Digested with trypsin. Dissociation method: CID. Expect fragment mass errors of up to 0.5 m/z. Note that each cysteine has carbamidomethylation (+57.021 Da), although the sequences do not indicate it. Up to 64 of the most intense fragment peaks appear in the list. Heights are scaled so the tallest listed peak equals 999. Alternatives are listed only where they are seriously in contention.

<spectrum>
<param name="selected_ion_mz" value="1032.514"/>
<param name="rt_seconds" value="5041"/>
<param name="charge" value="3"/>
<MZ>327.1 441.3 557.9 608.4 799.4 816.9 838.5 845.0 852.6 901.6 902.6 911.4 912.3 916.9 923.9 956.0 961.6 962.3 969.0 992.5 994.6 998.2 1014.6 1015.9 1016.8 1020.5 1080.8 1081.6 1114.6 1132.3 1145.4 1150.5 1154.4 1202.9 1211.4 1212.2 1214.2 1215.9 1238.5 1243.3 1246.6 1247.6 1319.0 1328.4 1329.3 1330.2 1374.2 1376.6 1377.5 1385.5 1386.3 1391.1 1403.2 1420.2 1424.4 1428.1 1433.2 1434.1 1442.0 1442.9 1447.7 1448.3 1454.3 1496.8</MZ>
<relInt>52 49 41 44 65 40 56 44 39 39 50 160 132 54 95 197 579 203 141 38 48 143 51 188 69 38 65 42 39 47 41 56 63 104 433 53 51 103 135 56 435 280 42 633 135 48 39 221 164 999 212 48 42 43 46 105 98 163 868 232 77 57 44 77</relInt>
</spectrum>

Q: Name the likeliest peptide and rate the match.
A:
* NVLNYANEQLDEQNK(+8)VTSIDEYK(+8)ESK(+8): firm, 99%

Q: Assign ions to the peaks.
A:
- b3, 327.1
- b4, 441.3
- y9(2+), 557.9
- y6, 799.4
- y15(2+), 911.4
- y23(3+), 923.9
- y24(3+), 961.6
- y16(2+), 969.0
- y9, 1114.6
- y19(2+), 1154.4
- y20(2+), 1211.4
- y10, 1215.9
- y21(2+), 1246.6
- y22(2+), 1328.4
- y23-18(2+) or y23-17(2+), 1376.6
- y23(2+), 1385.5
- b24(2+), 1428.1
- y24-17(2+) or y24-18(2+), 1433.2
- y24(2+), 1442.0

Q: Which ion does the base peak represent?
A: You are looking at y23(2+) at m/z 1385.5, which corresponds to the last 23 residues (NYANEQLDEQNKVTSIDEYKESK), charge 2+.

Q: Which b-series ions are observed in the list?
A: b3, b4 and b24.